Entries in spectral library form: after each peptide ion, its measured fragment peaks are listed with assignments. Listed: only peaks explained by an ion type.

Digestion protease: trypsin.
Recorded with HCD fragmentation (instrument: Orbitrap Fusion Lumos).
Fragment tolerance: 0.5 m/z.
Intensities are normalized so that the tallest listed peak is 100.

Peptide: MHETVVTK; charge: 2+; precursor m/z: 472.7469
230.19 6 y2-H2O+
241.15 9 a2+
248.22 26 y2+
252.10 12 b2-NH3+
269.18 44 b2+
347.26 10 y3+
398.30 19 b3+
399.27 3 b3+ isotope
407.46 100 y7++
429.29 3 y4-NH3+
446.32 4 y4+
464.06 14 precursor-H2O++
481.22 4 b4-H2O+
499.25 9 b4+
500.26 3 b4+ isotope
530.34 2 y5-NH3+
547.37 14 y5+
548.39 6 y5+ isotope
570.34 4 a5+
580.35 11 b5-H2O+
581.27 3 b5-H2O+ isotope
598.33 15 b5+
599.33 6 b5+ isotope
658.49 7 y6-H2O+
676.45 51 y6+
677.41 20 y6+ isotope
679.37 3 b6-H2O+
680.38 2 b6-H2O+ isotope
697.41 11 b6+
698.41 5 b6+ isotope
780.41 3 b7-H2O+
795.51 2 y7-H2O+
813.48 20 y7+
814.47 11 y7+ isotope
Assignment confidence: confident, 99%

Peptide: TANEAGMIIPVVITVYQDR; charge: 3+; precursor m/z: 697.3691
173.19 9 b2+
175.17 12 y1+
287.18 3 b3+
290.26 4 y2+
399.23 3 b4-NH3+
401.26 3 y3-NH3+
416.29 7 b4+
418.29 10 y3+
451.44 7 b9++
469.27 4 b5-H2O+
487.27 7 b5+
526.35 6 b6-H2O+
544.32 5 b6+
564.29 5 y4-NH3+
581.36 65 y4+
582.36 24 y4+ isotope
595.58 16 y10++
599.29 10 b12++
657.38 11 b7-H2O+
658.35 20 b7-NH3+
659.31 8 b7-NH3+ isotope
675.37 20 b7+
676.36 7 b7+ isotope
680.45 42 y5+
681.40 16 y5+ isotope
770.48 10 b8-H2O+
771.44 27 b8-NH3+
772.45 13 b8-NH3+ isotope
781.48 100 y6+
782.43 41 y6+ isotope
788.45 29 b8+
789.40 12 b8+ isotope
883.55 6 b9-H2O+
884.50 15 b9-NH3+
885.46 7 b9-NH3+ isotope
894.56 66 y7+
895.53 32 y7+ isotope
901.52 26 b9+
902.46 13 b9+ isotope
993.62 55 y8+
994.61 32 y8+ isotope
1092.70 12 y9+
1093.67 8 y9+ isotope
1097.59 7 b11+
1098.61 5 b11+ isotope
1189.71 79 y10+
1190.68 53 y10+ isotope
1196.66 4 b12+
1302.83 3 y11+
Assignment confidence: confident, 99%

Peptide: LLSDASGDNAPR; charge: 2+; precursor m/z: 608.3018
175.09 2 y1+
199.18 38 a2+
227.21 16 b2+
255.12 2 y2-NH3+
272.17 6 y2+
314.25 3 b3+
343.20 4 y3+
429.21 2 b4+
457.26 12 y4+
458.32 3 y4+ isotope
572.34 4 y5+
573.32 1 y5+ isotope
629.34 15 y6+
630.28 5 y6+ isotope
716.35 32 y7+
717.37 11 y7+ isotope
787.41 23 y8+
788.38 10 y8+ isotope
855.47 2 b9-H2O+
902.46 17 y9+
903.45 9 y9+ isotope
971.51 8 y10-H2O+
989.47 100 y10+
990.46 43 y10+ isotope
1084.56 4 y11-H2O+
1102.62 7 y11+
1103.59 4 y11+ isotope
Assignment confidence: confident, 99%

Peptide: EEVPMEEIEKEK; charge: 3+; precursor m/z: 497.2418
231.22 8 a2+
241.14 11 b2-H2O+
258.25 4 y2-H2O+
259.18 13 b2+
276.23 3 y2+
340.26 2 b3-H2O+
358.23 7 b3+
359.24 1 b3+ isotope
378.55 21 y9+++
404.39 6 y3+
405.36 2 y3+ isotope
452.94 2 y7++
515.38 3 y4-H2O+
518.52 12 y8++
533.42 8 y4+
534.41 2 y4+ isotope
557.84 4 y9-H2O++
567.11 100 y9++
616.59 8 y10++
646.45 7 y5+
647.43 3 y5+ isotope
757.51 2 y6-H2O+
775.53 11 y6+
776.51 5 y6+ isotope
886.55 5 y7-H2O+
904.59 30 y7+
905.54 15 y7+ isotope
1035.57 21 y8+
1036.54 14 y8+ isotope
1132.64 2 y9+
1133.60 1 y9+ isotope
Assignment confidence: confident, 99%

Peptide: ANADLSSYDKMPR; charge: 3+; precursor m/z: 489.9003
158.09 11 a2+ or y1-NH3+
169.04 18 b2-NH3+
175.13 14 y1+
186.04 40 b2+
272.19 22 y2+
324.15 7 y5++
355.17 20 b4-NH3+
403.21 30 y3+
405.20 11 y6++
448.89 36 y7++
492.53 100 y8++
531.34 34 y4+
532.36 12 y4+ isotope
539.73 7 y9-H2O++
548.96 83 y9++
606.48 52 y10++
642.04 78 y11++
646.47 38 y5+
809.48 20 y6+
810.34 8 y6+ isotope
896.45 37 y7+
897.48 23 y7+ isotope
983.51 46 y8+
984.53 23 y8+ isotope
1096.59 9 y9+
Assignment confidence: confident, 99%